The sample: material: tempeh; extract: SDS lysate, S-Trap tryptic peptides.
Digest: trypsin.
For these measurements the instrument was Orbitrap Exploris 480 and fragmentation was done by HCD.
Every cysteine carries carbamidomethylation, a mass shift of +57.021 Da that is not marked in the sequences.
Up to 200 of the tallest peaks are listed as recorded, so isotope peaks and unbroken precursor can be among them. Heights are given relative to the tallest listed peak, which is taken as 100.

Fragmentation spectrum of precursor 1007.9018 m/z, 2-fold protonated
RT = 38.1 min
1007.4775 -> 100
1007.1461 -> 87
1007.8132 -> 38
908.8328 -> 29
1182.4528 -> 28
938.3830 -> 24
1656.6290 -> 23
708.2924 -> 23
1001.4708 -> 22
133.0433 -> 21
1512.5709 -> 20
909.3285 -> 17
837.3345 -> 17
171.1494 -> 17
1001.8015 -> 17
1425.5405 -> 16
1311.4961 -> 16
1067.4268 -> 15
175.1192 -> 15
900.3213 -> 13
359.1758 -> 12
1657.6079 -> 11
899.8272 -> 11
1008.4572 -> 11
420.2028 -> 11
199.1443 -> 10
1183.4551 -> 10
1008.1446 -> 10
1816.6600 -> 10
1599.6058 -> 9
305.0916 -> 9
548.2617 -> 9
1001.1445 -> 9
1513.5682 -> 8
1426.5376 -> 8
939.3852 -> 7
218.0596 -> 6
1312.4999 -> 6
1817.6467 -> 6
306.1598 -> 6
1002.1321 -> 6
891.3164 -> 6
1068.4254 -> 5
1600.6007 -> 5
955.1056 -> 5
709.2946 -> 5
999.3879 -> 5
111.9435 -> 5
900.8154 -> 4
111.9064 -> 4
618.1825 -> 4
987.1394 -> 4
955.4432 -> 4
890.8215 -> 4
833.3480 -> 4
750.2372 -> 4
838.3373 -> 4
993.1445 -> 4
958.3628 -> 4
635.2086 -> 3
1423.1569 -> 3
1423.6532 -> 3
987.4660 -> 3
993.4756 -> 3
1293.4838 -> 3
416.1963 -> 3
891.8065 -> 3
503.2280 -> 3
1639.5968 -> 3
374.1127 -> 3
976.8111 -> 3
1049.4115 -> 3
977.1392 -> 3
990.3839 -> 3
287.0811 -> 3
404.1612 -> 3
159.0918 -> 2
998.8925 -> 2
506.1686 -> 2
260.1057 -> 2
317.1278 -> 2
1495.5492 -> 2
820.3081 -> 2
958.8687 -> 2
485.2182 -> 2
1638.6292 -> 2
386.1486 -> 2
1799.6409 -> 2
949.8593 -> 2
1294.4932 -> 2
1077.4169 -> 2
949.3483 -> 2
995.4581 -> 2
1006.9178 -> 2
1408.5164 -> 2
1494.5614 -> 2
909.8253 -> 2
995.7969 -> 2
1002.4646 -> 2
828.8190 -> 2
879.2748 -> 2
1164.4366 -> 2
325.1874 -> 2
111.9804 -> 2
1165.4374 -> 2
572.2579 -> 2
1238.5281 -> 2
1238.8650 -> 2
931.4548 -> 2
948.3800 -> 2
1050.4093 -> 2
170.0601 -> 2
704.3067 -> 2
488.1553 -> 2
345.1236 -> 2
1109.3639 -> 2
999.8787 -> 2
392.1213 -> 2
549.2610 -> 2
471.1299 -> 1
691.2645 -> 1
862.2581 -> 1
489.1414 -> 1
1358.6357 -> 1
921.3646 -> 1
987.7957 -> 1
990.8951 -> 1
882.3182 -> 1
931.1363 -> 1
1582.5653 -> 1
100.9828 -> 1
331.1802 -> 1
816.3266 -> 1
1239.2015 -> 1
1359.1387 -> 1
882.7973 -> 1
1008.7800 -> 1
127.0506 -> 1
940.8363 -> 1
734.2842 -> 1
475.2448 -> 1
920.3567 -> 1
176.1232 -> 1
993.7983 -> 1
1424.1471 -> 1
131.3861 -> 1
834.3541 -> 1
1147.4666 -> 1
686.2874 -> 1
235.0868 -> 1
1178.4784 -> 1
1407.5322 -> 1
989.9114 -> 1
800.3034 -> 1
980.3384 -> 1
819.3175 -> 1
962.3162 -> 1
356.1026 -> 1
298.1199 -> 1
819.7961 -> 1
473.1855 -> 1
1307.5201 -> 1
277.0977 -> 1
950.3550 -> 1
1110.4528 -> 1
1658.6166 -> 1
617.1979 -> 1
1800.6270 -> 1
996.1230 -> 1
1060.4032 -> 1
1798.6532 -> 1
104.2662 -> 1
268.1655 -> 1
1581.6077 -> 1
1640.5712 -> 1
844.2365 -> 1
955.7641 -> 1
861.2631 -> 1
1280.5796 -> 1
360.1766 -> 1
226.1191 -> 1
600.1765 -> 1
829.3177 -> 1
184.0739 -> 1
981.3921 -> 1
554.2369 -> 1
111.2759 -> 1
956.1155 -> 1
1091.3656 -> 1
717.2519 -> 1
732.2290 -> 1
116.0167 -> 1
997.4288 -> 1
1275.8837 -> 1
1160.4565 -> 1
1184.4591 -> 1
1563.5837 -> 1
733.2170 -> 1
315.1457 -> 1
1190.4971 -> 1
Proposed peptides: {"VVCGSSNEDETECQNMR": "firm, 99%"}
Mods: only the fixed ones | Molecular formula: C75H123N25O34S3 | Intensity explained: 52% | Cleavages seen: 16 of 16 | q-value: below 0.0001 | Neutral mass: 2013.789 Da
Fragment ions:
ion	m/z
y1	175.1192
y2	306.1598
y3	420.2028
y4	548.2617
y5	708.2924
y6	837.3345
y7	938.3830
y8	1067.4268
y9	1182.4528
y10	1311.4961
y11	1425.5405
y12	1512.5709
y13	1599.6058
y13^2	800.3034
y14	1656.6290
y14^2	828.8190
y15	1816.6600
y15^2	908.8328
y16^2	958.3628
b2	199.1443
b3	359.1758
b4	416.1963
b5	503.2280
b7	704.3067
b8	833.3480
b9	948.3800
b10	1077.4169
y5-NH3	691.2645
y6-H2O	819.3175
y6-NH3	820.3081
y7-NH3	921.3646
y8-H2O	1049.4115
y9-H2O	1164.4366
y10-H2O	1293.4838
y11-H2O	1407.5322
y11-NH3	1408.5164
y12-H2O	1494.5614
y12-NH3	1495.5492
y13-NH3	1582.5653
y14-NH3	1639.5968
y15-H2O	1798.6532
y15-NH3	1799.6409
y15-H2O^2	899.8272
y15-NH3^2	900.3213
b5-H2O	485.2182
b7-H2O	686.2874
b8-NH3	816.3266
b11-H2O	1160.4565
a2	171.1494
a3	331.1802
parent-H2O^2	998.8925
parent-NH3^2	999.3879
int CG	218.0596
int VC	260.1057
int CGS-H2O	287.0811
int CGS	305.0916
int VCG	317.1278
int CGSS	392.1213
int VCGS	404.1612
immonium C(cam)	133.0433
y1+i	176.1232
b3+i	360.1766
y4+i	549.2610
y5+i	709.2946
y14^2+i	829.3177
b8+i	834.3541
y6+i	838.3373
y15-NH3^2+i	900.8154
y15^2+i	909.3285
y15^2+2i	909.8253
y7+i	939.3852
y16^2+i	958.8687
y8-H2O+i	1050.4093
y8+i	1068.4254
y9-H2O+i	1165.4374
y9+i	1183.4551
y9+2i	1184.4591
y10-H2O+i	1294.4932
y10+i	1312.4999
y11+i	1426.5376
y12+i	1513.5682
y13+i	1600.6007